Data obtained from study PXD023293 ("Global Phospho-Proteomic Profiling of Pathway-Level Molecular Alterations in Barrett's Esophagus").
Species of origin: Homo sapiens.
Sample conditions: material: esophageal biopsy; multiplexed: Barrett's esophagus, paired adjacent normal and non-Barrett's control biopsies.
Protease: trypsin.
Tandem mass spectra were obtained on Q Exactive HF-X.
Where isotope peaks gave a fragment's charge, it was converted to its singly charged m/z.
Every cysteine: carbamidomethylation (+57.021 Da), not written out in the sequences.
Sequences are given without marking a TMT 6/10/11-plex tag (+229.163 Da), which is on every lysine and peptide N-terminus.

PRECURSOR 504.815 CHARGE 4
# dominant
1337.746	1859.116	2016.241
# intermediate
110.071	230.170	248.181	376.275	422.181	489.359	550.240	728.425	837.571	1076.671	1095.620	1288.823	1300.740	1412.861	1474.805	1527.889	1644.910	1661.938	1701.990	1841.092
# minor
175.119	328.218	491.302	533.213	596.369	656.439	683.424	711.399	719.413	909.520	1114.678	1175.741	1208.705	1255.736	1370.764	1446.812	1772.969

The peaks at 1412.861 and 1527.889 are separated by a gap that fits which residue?
It works out to 115.028, which fits aspartate (D) (residue mass 115.027).

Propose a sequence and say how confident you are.
VRQDLVKDDIK (99%)

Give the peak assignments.
p = 2016.241, b(4) = 728.425, b(9) = 1527.889, y(1) = 376.275, tag ion = 230.170, y(2) = 489.359, y(7) = 1288.823, b(8) = 1412.861, y(5) = 1076.671, y(6) = 1175.741, b(4)-NH3 = 711.399, y(4) = 719.413, b(3)-NH3 = 596.369